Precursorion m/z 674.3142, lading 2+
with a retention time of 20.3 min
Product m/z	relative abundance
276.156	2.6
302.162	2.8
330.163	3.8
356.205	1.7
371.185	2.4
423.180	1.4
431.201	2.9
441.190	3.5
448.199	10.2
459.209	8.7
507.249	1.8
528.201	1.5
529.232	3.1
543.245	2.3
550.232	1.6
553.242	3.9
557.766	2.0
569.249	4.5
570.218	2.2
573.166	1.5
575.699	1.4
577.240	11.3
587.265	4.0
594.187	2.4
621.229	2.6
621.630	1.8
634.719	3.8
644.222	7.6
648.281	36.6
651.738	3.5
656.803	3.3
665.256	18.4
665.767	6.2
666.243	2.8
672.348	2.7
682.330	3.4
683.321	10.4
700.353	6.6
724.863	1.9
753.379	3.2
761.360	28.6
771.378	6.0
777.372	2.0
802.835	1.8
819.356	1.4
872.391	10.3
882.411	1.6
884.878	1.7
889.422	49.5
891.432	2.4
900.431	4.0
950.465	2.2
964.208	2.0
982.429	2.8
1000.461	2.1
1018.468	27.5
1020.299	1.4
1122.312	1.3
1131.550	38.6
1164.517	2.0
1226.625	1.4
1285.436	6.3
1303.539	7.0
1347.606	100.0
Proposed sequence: SELEQIAEGDEK, probability 99%
PTMs: none | Elemental formula: C55H90N14O25 | Bonds covered: 8 of 11 | Organism: Periconia digitata | Observed mass: 1346.614 Da | Order not fixed by the main ion series: S1-E2, G9-D10, E11-K12
Fragment annotation:
- y2, 276.156
- b3, 330.163
- b4-H2O, 441.190
- y4, 448.199
- b4, 459.209
- y10-NH3²⁺, 557.766
- b5-H2O, 569.249
- y5, 577.240
- b5, 587.265
- y6, 648.281
- b6-H2O, 682.330
- b6-NH3, 683.321
- b6, 700.353
- b7-H2O, 753.379
- y7, 761.360
- b7, 771.378
- y8-NH3, 872.391
- b8-H2O, 882.411
- y8, 889.422
- b8, 900.431
- y9-H2O, 1000.461
- y9, 1018.468
- y10, 1131.550

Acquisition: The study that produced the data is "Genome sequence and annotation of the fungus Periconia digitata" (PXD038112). The material is from Periconia digitata. The sample: strain: Y3 (CNCM I-4278); material: mycelium. The peptides result from digestion with trypsin. Instrument: timsTOF Pro.